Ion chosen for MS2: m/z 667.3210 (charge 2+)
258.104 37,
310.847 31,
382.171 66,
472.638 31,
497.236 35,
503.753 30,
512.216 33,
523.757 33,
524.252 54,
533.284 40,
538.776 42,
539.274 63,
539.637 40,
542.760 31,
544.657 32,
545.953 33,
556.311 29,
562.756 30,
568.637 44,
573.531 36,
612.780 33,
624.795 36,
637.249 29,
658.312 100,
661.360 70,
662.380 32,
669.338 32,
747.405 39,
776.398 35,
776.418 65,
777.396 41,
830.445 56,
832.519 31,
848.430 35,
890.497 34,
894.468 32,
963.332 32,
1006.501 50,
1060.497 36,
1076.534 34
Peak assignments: precursor-H2O++ at 658.312, y5 at 661.360, b4-H2O at 382.171, y10++ at 538.776, y4 at 533.284, b2 at 258.104, y6 at 776.398, y10 at 1076.534
Potential peptides:
1. EQAASADKPNFR - 40%

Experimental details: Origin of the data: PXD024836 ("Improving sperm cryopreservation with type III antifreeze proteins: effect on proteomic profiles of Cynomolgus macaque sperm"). Conditions of this sample: organism: Macaca fascicularis; material: sperm. Proteins were digested with trypsin. The instrument in this experiment was timsTOF Pro.